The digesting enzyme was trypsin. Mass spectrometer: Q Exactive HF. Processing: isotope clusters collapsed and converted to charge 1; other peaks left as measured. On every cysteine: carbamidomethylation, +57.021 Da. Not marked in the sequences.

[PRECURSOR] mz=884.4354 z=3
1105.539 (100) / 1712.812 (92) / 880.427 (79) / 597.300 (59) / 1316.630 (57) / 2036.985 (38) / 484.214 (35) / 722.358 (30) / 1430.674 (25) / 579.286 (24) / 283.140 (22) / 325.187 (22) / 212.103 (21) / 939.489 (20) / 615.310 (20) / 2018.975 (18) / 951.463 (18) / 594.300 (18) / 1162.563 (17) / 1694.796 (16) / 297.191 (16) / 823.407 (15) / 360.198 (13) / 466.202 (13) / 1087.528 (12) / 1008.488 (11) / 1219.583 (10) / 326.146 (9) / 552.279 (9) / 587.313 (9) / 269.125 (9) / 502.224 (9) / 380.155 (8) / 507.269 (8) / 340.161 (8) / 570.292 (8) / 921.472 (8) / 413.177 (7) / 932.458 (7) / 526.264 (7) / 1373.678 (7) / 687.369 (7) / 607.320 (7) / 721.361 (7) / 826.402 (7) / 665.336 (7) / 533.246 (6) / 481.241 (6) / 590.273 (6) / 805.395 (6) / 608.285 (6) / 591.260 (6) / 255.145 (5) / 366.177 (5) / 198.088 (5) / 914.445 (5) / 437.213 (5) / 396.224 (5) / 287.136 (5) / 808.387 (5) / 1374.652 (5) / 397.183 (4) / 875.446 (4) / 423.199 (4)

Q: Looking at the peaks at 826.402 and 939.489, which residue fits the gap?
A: Delta = 113.087; match: leucine or isoleucine (L/I) (residue mass 113.084).

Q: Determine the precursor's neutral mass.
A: The m/z less the proton mass (1.00728), all multiplied by 3, is 2650.284 Da.

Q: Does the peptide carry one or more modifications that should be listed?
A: None to report.

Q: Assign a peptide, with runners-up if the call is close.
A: AGGTGSALPGGLPGQGGPGGPGAGTGASFGQR - 0.99

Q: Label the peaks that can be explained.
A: 212.103 (int. PGG); 269.125 (b4-H2O); 283.140 (int. PGQ); 287.136 (b4); 325.187 (int. LPGG); 326.146 (b5-H2O); 340.161 (int. PGQG); 360.198 (y3); 366.177 (int. PGGPG); 396.224 (int. LPGQ); 397.183 (int. PGQGG); 413.177 (b6-H2O); 437.213 (int. PGGPGA); 484.214 (b7-H2O); 502.224 (b7); 507.269 (y4); 587.313 (a8); 594.300 (y5); 597.300 (b8-H2O); 615.310 (b8); 665.336 (y6); 722.358 (y7); 805.395 (y8-H2O); 808.387 (y19++); 823.407 (y8); 826.402 (b11); 880.427 (y9); 921.472 (b12-H2O); 939.489 (b12); 951.463 (y10); 1008.488 (y11); 1087.528 (y12-H2O); 1105.539 (y12); 1162.563 (y13); 1219.583 (y14); 1316.630 (y15); 1430.674 (y17); 1694.796 (y20-H2O); 1712.812 (y20); 2018.975 (y24-H2O); 2036.985 (y24)